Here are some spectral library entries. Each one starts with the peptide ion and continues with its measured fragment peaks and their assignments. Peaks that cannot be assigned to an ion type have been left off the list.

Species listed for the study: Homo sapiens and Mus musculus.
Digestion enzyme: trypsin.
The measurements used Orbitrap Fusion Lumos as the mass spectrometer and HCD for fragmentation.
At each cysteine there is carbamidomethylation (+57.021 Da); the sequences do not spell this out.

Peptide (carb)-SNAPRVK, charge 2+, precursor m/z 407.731
147.113[47] y1
227.078[172] b2-H2O
228.062[57] b2-NH3
245.088[79] b2
250.171[39] y4^2+
254.161[43] int. PR
285.690[69] y5^2+
316.125[41] b3
334.198[47] y6-NH3^2+
342.711[50] y6^2+
399.217[52] prec-NH3^2+
402.282[49] y3
481.325[48] y4-H2O
482.309[62] y4-NH3
499.335[1000] y4
570.372[445] y5
667.388[76] y6-NH3
684.414[237] y6
Confidence in the match: 85%